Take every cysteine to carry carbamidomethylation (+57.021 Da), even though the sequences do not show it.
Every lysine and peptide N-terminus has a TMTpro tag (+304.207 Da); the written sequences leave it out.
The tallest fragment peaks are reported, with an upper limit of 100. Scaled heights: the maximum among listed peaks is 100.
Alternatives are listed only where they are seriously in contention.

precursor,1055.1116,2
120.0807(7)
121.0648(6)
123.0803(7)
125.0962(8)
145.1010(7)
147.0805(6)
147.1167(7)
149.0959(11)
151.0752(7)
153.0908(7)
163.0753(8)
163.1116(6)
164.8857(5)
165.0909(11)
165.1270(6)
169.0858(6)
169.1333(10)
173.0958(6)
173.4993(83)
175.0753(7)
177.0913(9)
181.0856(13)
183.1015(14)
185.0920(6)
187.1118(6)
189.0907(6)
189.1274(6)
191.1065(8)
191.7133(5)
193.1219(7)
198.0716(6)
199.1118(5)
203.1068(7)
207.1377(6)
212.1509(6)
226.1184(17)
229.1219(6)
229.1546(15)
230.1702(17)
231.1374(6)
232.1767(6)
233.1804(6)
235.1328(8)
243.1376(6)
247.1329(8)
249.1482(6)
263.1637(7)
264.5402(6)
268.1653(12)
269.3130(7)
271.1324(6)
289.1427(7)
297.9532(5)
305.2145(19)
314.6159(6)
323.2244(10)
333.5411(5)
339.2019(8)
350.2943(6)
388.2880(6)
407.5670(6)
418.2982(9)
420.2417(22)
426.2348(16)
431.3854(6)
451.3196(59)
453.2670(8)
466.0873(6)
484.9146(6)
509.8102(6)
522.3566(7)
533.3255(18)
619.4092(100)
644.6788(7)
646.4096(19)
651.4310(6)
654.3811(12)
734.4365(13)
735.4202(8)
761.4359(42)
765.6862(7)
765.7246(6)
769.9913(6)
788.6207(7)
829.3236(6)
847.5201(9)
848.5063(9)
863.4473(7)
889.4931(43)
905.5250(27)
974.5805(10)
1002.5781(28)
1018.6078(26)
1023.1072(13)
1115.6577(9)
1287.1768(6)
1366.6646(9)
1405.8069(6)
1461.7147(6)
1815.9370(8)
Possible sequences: {"DLLDQILM(ox)LDPAK": "99%"}
Molecular formula: C82[13C]14H163N17[15N]4O28S; Calculated monoisotopic mass: 2108.2048 Da; Explained intensity: 35%; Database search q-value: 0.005; Neutral mass: 2108.209 Da
Identified fragments:
m/z 305.2145: intact tag
m/z 420.2417: b1
m/z 451.3196: y1
m/z 522.3566: y2
m/z 533.3255: b2
m/z 619.4092: y3
m/z 646.4096: b3
m/z 734.4365: y4
m/z 761.4359: b4
m/z 847.5201: y5
m/z 889.4931: b5
m/z 974.5805: a6
m/z 1002.5781: b6
m/z 1023.1072: parent-CH4SO++
m/z 1115.6577: b7

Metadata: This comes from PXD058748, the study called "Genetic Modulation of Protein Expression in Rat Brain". The sample was taken from Rattus norvegicus. Recorded for this sample: material: whole brain. Cleavage enzyme: trypsin. The spectra come from Orbitrap Fusion, and fragmentation was by HCD.